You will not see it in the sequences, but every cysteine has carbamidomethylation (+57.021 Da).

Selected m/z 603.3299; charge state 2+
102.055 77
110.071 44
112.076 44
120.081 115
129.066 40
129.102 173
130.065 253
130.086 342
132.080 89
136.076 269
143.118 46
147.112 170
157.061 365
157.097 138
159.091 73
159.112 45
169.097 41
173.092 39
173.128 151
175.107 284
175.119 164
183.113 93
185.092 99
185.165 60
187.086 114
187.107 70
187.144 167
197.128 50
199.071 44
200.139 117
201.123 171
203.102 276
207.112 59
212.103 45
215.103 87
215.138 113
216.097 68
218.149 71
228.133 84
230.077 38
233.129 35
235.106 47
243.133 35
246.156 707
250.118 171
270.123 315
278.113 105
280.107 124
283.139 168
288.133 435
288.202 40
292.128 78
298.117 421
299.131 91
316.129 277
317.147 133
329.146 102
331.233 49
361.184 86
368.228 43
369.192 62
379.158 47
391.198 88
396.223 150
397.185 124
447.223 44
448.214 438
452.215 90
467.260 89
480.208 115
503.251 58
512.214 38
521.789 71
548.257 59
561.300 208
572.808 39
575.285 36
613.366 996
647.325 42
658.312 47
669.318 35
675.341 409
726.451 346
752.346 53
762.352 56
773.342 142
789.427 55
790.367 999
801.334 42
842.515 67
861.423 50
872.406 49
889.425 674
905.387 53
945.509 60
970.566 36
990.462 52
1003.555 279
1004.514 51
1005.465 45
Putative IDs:
1. TTNYLPNALAK 0.99
Modified residues: none | Formula: C54H88N14O17 | Calculated mass: 1204.6452 Da | Intensity explained: 32% | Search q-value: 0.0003 | Precursor neutral mass: 1204.645 Da | Residues whose order the peaks leave open: P6-A8
Matched peaks: y1 (147.112), y2 (218.149), y3 (331.233), y6 (613.366), y7 (726.451), y9 (1003.555), b2 (203.102), b3 (317.147), b4 (480.208), y1-18 (129.102), y1-17 (130.086), y2-18 (200.139), y2-17 (201.123), b2-18 (185.092), b3-18 (299.131), b5-18 (575.285), a2 (175.107), a4 (452.215), int. PNA (283.139), int. TNY (379.158), int. NYL (391.198), int. LPNA (396.223), int. PNALA (467.260), imm(Y) (136.076)

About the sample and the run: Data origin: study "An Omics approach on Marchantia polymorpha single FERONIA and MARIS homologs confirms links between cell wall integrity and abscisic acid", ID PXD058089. Sample: Marchantia polymorpha. Recorded for this sample: run type: fraction series; material: thallus with rhizoids; pooled conditions: Tak-1, Tak-2, Mpfer-1, Mpmri-1; extract: strong cation exchange fractionation; fraction: SCX fraction 5. The digestion used trypsin. Setup: Q Exactive Plus, HCD.